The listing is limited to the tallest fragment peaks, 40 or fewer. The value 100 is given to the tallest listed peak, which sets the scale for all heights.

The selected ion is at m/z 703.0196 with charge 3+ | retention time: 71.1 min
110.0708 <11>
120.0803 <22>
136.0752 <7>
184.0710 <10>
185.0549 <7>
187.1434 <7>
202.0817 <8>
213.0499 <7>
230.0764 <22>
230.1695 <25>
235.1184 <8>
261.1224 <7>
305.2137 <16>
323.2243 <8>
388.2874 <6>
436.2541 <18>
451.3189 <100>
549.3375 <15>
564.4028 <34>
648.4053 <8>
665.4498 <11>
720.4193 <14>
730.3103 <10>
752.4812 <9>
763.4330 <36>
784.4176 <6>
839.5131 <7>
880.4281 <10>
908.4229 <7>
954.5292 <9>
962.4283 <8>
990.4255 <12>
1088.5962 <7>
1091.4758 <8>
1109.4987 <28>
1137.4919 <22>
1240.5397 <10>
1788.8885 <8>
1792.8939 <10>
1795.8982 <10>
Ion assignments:
451.3189 → y1
564.4028 → y2
1109.4987 → a10
120.0803 → imm(F)
230.0764 → b2
1137.4919 → b10
305.2137 → intact tag
990.4255 → b9
665.4498 → y3
730.3103 → b7
752.4812 → y4
962.4283 → a9
202.0817 → a2
839.5131 → y5
136.0752 → imm(Y)
213.0499 → b2-17
261.1224 → int. PY
Top candidate: NDGSAERPYFMSSTLK[+304.2071] (prob. 99%)
Matched intensity: 56%
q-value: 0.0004
Protein: Choline transporter-like protein 2 (Slc44a2, Q8BY89)
Protein positions: 678-693
Taxon: Mus musculus
Precursor neutral mass: 2106.037 Da

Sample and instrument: organism=Mus musculus. Sample conditions: material: chondrocytes; extract: total protein (unenriched); fraction: 01. The protease here was trypsin. Data were collected on Orbitrap Fusion Lumos.